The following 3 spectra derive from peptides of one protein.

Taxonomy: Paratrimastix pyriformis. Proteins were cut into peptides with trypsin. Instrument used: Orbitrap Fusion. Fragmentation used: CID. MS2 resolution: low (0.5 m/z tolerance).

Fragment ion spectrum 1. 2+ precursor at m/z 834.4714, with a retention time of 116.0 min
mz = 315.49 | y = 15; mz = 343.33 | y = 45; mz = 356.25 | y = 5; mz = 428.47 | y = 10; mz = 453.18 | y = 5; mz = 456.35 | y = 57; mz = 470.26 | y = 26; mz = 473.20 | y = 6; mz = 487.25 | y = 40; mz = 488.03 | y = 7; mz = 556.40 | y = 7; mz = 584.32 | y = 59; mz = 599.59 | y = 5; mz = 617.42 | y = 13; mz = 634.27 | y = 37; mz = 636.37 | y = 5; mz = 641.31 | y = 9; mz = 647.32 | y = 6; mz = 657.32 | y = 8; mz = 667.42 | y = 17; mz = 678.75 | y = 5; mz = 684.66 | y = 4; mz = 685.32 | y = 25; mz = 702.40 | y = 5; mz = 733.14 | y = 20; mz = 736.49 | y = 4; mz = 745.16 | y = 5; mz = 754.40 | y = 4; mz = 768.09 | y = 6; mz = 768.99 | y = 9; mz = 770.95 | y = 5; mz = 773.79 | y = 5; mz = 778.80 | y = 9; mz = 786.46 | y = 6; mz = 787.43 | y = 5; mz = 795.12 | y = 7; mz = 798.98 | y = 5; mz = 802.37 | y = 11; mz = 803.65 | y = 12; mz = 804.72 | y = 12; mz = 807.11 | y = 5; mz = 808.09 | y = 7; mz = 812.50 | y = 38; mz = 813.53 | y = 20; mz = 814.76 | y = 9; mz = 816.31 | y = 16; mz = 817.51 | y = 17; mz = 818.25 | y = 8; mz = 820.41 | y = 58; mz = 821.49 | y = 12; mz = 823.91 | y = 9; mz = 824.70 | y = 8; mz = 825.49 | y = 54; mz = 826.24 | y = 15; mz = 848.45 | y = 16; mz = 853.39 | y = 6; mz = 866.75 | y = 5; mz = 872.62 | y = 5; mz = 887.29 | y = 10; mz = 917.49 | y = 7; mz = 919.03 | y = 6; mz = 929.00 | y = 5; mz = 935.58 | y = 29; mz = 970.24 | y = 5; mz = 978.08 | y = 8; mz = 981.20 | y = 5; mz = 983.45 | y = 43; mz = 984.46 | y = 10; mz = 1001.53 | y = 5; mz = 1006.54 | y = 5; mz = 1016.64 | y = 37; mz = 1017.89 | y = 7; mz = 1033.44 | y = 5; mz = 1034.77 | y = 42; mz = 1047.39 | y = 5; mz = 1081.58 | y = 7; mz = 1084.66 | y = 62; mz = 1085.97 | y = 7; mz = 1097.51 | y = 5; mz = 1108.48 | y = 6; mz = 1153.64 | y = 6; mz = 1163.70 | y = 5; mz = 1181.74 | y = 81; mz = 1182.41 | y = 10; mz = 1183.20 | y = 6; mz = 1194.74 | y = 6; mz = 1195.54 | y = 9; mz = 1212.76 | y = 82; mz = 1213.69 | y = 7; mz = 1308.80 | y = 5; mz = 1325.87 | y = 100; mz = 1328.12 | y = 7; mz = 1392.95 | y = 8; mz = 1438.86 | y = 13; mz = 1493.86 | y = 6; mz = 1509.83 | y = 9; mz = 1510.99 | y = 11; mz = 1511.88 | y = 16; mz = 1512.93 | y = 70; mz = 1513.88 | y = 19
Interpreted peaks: 487.25 (y4); 634.27 (y5); 820.41 (y7); 983.45 (y8); 1084.66 (y9); 1212.76 (y10); 1325.87 (y11); 343.33 (b1); 456.35 (b2); 584.32 (b3); 685.32 (b4); 848.45 (b5); 935.58 (b6); 1034.77 (b7); 1181.74 (b8); 1392.95 (b10); 1493.86 (b11); 470.26 (y4-NH3); 617.42 (y5-NH3); 802.37 (y7-H2O); 1194.74 (y10-H2O); 1195.54 (y10-NH3); 1308.80 (y11-NH3); 667.42 (b4-H2O); 917.49 (b6-H2O); 1016.64 (b7-H2O); 1163.70 (b8-H2O); 428.47 (a2); 556.40 (a3); 657.32 (a4); 1153.64 (a8); 825.49 (prec-H2O(2+)); 821.49 (y7 13C); 984.46 (y8 13C); 1213.69 (y10 13C)
Candidate peptides:
  [TMT6plex]-LIQTYSVFPNTR: 0.99

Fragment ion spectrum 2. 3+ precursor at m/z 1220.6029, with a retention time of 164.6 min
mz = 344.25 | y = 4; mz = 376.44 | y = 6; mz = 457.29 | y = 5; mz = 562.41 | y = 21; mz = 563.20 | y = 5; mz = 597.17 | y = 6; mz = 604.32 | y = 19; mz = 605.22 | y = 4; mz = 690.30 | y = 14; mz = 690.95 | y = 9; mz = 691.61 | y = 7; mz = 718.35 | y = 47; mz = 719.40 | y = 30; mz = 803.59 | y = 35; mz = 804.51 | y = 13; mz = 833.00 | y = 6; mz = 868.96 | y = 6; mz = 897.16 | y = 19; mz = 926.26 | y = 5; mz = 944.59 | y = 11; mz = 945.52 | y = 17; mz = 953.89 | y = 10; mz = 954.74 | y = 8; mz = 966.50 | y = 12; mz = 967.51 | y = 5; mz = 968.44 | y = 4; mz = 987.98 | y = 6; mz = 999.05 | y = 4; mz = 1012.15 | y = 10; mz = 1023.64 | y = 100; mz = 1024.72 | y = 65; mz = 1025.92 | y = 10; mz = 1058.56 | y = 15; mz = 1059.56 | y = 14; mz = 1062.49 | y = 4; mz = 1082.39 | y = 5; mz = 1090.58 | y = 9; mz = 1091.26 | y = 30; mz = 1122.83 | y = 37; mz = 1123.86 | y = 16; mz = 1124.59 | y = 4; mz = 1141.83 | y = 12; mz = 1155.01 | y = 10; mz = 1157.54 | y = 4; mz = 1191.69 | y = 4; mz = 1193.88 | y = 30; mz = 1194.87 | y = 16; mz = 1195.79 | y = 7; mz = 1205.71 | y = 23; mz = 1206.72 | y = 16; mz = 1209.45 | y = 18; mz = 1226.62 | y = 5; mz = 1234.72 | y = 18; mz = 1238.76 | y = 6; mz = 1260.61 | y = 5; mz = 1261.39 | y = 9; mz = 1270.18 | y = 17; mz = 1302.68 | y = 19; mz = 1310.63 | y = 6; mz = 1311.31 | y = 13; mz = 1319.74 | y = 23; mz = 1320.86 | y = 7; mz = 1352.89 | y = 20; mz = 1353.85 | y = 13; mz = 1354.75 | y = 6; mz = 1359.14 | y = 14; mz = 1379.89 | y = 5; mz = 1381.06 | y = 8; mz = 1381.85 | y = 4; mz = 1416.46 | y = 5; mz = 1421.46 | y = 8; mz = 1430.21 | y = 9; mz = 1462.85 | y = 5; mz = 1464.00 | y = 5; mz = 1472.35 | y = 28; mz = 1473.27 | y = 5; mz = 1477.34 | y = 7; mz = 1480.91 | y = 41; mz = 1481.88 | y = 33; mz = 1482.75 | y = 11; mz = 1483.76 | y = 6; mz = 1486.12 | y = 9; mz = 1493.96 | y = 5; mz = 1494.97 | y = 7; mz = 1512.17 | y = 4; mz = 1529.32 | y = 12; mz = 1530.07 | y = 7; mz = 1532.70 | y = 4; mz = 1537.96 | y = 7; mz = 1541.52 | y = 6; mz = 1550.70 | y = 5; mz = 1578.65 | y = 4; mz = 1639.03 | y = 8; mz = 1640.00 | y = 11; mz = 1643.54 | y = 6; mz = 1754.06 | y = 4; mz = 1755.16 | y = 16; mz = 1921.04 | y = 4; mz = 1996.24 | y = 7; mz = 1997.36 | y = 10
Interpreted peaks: 376.44 (y1); 562.41 (y3); 690.30 (y4); 803.59 (y5); 966.50 (y6); 1023.64 (y7); 1122.83 (y8); 1193.88 (y9); 1379.89 (y10); 1493.96 (y11); 833.00 (y13(2+)); 897.16 (y15(2+)); 1090.58 (y20(2+)); 1155.01 (y21(2+)); 1359.14 (y24(2+)); 344.25 (b1); 457.29 (b2); 604.32 (b3); 718.35 (b4); 944.59 (b6); 1058.56 (b7); 1205.71 (b8); 1352.89 (b9); 1480.91 (b10); 1537.96 (b11); 1639.03 (b12); 1754.06 (b13); 1486.12 (b26(2+)); 953.89 (y17(2+) or b16-H2O(2+)); 605.22 (b3 13C); 804.51 (y5 13C); 967.51 (y6 13C); 1024.72 (y7 13C); 1123.86 (y8 13C); 1194.87 (y9 13C); 1206.72 (b8 13C); 1353.85 (b9 13C); 1481.88 (b10 13C)
Candidate peptides:
  [TMT6plex]-NLFNPENFFQGTDGGGAGNNWAVGYLQGEK[TMT6plex]: 0.99

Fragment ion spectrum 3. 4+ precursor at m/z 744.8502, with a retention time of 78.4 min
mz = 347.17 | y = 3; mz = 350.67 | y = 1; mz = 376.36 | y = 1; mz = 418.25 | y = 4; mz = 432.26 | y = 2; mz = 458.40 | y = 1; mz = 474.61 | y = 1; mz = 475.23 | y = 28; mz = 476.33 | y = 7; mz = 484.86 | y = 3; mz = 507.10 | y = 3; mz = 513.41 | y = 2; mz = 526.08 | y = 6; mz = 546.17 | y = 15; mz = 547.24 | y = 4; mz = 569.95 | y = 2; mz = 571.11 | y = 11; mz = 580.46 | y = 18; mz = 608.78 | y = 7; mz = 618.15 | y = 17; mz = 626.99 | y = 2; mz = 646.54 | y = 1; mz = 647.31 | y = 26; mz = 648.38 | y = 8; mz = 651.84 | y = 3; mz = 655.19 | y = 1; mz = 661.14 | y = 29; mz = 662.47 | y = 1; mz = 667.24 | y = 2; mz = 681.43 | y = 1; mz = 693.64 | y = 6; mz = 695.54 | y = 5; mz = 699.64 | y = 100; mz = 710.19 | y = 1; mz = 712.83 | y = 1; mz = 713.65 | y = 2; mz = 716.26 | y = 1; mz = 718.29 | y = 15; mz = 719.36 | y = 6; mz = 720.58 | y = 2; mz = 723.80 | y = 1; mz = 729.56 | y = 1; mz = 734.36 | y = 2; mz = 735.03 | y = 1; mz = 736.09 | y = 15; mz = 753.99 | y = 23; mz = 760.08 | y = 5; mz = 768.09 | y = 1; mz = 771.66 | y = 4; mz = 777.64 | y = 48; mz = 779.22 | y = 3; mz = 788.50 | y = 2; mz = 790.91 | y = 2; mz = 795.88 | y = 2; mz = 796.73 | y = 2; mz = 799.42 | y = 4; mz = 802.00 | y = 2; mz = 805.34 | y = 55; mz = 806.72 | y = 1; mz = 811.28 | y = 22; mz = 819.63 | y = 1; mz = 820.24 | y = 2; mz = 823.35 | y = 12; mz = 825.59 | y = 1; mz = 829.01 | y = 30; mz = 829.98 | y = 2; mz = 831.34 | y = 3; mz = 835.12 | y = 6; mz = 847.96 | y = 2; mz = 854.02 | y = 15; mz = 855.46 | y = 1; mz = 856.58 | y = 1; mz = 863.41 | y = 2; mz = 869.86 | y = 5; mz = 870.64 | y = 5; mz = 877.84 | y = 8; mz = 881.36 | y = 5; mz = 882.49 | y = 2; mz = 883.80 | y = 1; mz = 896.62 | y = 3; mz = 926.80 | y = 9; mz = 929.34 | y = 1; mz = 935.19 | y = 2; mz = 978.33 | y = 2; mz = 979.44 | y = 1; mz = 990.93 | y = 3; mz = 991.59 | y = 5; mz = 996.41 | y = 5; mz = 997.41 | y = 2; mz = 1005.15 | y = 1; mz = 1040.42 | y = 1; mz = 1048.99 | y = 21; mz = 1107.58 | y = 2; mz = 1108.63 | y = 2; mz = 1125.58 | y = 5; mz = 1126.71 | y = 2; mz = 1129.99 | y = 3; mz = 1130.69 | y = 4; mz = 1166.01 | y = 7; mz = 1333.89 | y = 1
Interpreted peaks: 347.17 (y3); 418.25 (y4); 475.23 (y5); 546.17 (y6); 647.31 (y7); 718.29 (y8); 881.36 (y9); 996.41 (y10); 1125.58 (y11); 831.34 (b5); 484.86 (b6(2+)); 626.99 (b9(2+)); 788.50 (b12(2+)); 869.86 (b13(2+)); 580.46 (b13(3+)); 926.80 (b14(2+)); 618.15 (b14(3+)); 990.93 (b15(2+)); 661.14 (b15(3+)); 699.64 (b16(3+)); 753.99 (b17(3+)); 777.64 (b18(3+)); 811.28 (b19(3+)); 854.02 (y16-H2O(2+) or b21(3+)); 476.33 (y5 13C); 547.24 (y6 13C); 648.38 (y7 13C); 719.36 (y8 13C); 882.49 (y9 13C); 997.41 (y10 13C); 1126.71 (y11 13C)
Candidate peptides:
  [TMT6plex]-QIC[Carbamidomethyl]AEHGINHEGYLEDYATAGAGDR: 0.99

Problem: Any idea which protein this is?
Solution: Tubulin gamma chain (PAPYR_7514, A0ABQ8UFI4).

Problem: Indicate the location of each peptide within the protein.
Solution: QICAEHGINHEGYLEDYATAGAGDR (23-47), NLFNPENFFQGTDGGGAGNNWAVGYLQGEK (84-113), LIQTYSVFPNTR (165-176).

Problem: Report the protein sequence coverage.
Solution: The peptides cover 67 of the 1318 residues, i.e. 5%.